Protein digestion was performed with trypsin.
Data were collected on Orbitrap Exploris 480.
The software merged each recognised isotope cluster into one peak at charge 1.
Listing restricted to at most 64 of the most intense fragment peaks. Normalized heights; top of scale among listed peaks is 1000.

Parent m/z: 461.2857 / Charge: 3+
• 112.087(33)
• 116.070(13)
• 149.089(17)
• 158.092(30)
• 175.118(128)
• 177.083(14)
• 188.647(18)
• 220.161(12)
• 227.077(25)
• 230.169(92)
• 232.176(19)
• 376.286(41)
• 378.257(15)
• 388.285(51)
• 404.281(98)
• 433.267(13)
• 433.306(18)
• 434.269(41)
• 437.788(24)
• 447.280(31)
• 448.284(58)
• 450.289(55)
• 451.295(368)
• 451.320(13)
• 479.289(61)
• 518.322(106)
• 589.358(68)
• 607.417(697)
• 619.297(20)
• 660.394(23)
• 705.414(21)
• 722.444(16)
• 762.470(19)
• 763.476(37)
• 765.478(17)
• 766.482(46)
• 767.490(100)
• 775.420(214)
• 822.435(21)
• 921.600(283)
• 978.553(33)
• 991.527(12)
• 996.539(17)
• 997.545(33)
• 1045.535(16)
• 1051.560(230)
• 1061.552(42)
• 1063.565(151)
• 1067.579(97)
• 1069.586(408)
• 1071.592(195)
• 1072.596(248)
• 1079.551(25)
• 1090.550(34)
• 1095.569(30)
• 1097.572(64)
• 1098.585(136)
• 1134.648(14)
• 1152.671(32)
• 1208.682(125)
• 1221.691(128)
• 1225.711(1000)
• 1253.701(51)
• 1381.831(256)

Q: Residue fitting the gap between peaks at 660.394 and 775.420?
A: Gap: 115.026 | Match: aspartate (D) | Residue mass: 115.027

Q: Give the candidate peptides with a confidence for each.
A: [TMTpro]-VNAADK[TMTpro]R
How sure: almost certain, 99%

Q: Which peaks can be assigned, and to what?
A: 175.118 (y_1 +R); 607.417 (y_2 +K[TMTpro]); 722.444 (y_3 +D); 978.553 (y_6 +NAA); 404.281 (b_1 +[TMTpro]-V); 518.322 (b_2 +N); 589.358 (b_3 +A); 660.394 (b_4 +A); 775.420 (b_5 +D); 158.092 (y_1-NH3); 705.414 (y_3-NH3); 376.286 (a_1); 1381.831 (precursor); 112.087 (imm R-NH3)

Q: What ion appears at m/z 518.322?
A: The ion observed at m/z 518.322 is b_2. It represents the first 2 residues (VN), charge 1+.

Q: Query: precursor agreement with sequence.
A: The deviation from the calculated m/z of 461.2851 is +1.3 ppm.

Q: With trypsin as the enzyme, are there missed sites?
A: Missed cleavage count: 1; located after K6.